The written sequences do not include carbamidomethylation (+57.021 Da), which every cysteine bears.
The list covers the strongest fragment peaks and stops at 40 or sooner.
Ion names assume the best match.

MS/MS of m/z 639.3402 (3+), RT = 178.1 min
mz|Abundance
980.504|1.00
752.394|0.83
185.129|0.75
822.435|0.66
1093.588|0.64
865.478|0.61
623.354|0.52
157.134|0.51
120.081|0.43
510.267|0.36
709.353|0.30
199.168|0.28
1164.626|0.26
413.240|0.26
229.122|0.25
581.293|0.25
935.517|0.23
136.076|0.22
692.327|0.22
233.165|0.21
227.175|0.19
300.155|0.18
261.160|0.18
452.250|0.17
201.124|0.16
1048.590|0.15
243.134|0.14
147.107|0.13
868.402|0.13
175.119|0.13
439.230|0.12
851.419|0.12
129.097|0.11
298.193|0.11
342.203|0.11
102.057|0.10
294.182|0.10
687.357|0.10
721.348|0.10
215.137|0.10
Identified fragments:
294.182: y2
452.250: y4
581.293: y5
709.353: y6
822.435: y7
935.517: y8
1048.590: y9
261.160: b2
868.402: b7
692.327: y6-NH3
721.348: b6-H2O
233.165: a2
120.081: Imm-F
136.076: Imm-Y
Proposed peptides:
- LFVESYELILQEGTFK [99%]
PTMs: none
Chemical formula: C91H138N18O27
Share of listed intensity explained: 29%
Source protein: Mucin-5B (MUC5B, Q9HC84)
Protein positions: 957-972
Protein's organism: Homo sapiens
Precursor neutral mass: 1914.999 Da
Order taken from the database: L1-F2, V3-E7, G13-T14, F15-K16

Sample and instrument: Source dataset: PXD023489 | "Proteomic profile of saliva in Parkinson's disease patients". The sample under study is from Homo sapiens. Sample conditions: material: saliva. Peptides were produced with trypsin as the protease. Source instrument: Q Exactive.